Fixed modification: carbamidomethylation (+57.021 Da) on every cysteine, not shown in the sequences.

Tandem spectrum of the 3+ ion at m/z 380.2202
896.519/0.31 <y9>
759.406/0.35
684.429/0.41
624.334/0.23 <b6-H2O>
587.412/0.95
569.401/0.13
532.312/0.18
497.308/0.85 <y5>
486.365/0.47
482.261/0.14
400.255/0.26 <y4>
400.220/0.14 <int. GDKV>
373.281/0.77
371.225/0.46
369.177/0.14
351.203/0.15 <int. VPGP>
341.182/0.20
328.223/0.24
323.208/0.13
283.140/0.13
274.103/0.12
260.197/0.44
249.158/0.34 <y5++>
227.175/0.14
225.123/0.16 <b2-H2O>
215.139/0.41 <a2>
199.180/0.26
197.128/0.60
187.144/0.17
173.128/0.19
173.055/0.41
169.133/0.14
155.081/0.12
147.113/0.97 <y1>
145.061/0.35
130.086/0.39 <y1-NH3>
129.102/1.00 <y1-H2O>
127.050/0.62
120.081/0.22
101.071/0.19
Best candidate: ELGDKVPGPVK
Certainty: high
Molecular formula: C51H87N13O16
Calculated mass: 1137.6394 Da
Mass error: -0.5 ppm
Matched intensity: 38%
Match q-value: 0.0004
Precursor neutral mass: 1137.639 Da
Residues the ladder does not order: E1-L2, G3-V6, G8-V10

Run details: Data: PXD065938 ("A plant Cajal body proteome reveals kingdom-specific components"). The sample under study is from Nicotiana benthamiana. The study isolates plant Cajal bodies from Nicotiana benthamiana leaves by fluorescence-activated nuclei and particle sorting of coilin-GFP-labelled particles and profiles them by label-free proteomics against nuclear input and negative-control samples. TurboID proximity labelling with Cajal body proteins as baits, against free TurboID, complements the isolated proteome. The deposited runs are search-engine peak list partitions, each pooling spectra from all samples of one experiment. Sample conditions: material: leaf nuclear fractions and isolated Cajal bodies; extract: fluorescence-activated sorted nuclei and particles, crosslink reversed; method: label-free, Orbitrap Exploris 480, top20 HCD; pooled peak list. The enzyme used for digestion was trypsin. Peaks come from MaxQuant's processed lists, in which most multiply charged fragments are given as 1+.